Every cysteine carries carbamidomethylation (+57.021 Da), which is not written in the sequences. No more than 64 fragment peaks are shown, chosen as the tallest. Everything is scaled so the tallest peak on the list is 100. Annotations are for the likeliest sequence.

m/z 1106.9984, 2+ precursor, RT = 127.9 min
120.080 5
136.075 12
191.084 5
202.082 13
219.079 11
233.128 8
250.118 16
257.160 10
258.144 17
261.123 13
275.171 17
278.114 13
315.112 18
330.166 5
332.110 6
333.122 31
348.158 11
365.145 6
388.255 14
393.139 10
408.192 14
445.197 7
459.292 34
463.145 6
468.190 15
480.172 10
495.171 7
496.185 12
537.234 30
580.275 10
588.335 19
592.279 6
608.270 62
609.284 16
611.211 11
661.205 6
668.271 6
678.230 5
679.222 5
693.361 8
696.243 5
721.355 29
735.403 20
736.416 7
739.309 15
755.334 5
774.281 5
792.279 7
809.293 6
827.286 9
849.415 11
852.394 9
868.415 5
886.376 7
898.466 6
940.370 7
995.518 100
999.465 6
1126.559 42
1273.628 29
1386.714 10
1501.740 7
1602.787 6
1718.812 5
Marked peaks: 120.08: Imm-F, 136.08: Imm-Y, 191.08: a_2, 202.08: int. SN, 219.08: b_2, 233.13: int. PY-28, 250.12: int. NY-28, 257.16: y_2-18, 258.14: y_2-17, 261.12: int. PY, 275.17: y_2, 278.11: int. NY, 315.11: b_3-18, 330.17: int. TDL, 332.11: int. DTD, 333.12: b_3, 348.16: int. FEA, 365.15: int. SNY, 388.26: y_3, 393.14: int. NYD, 408.19: int. PYF, 459.29: y_4, 468.19: a_4, 480.17: int. SNYD, 495.17: int. YDTD, 496.19: b_4, 537.23: int. PYFE, 588.34: y_5, 608.27: int. PYFEA, 611.21: b_5, 721.36: int. PYFEAI, 735.40: y_6, 827.29: b_7, 898.47: y_7, 940.37: b_8, 995.52: y_8, 1126.56: y_9, 1273.63: y_10, 1386.71: y_11, 1501.74: y_12, 1602.79: y_13
Top hit: MSNYDTDLFMPYFEAIQK
Posterior probability: 99%
Elemental formula: C101H145N21O31S2
Calculated mass: 2211.9857 Da
Precursor error: -1.6 ppm
Matched intensity: 81%
Cleavages seen: 15 of 17
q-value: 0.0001
From protein: Alanine--tRNA ligase, cytoplasmic (Aars1, Q8BGQ7)
Neutral mass: 2211.982 Da
Stretches of unproven order: M1-S2, Q17-K18

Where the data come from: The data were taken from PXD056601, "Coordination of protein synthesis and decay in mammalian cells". This one is from Mus musculus. Enzyme used for proteolysis: trypsin. The mass spectrometer used was Orbitrap Exploris 480, with HCD as the fragmentation method.